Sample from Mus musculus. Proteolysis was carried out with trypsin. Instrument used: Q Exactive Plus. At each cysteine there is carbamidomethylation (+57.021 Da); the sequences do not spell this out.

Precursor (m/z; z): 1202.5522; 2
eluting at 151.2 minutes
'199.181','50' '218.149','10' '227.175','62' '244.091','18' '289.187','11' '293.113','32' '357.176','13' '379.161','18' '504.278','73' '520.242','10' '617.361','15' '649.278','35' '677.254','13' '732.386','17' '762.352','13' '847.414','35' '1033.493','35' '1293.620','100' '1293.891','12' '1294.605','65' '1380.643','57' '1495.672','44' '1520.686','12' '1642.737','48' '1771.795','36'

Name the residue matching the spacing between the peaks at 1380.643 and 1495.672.
That is a gap of 115.029, so it matches aspartate (D) (residue mass 115.027).

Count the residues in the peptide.
Residues: 21.

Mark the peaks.
218.149 y2; 289.187 y3; 504.278 y5; 617.361 y6; 732.386 y7; 847.414 y8; 1033.493 y9; 1293.620 y11; 1380.643 y12; 1495.672 y13; 1642.737 y14; 1771.795 y15; 227.175 b2; 199.181 a2; 244.091 internal AGD; 293.113 internal YE; 357.176 internal LAGD; 677.254 internal PYWDD

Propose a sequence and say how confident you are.
ILAGDYEFDSPYWDDISQAAK, probability 99%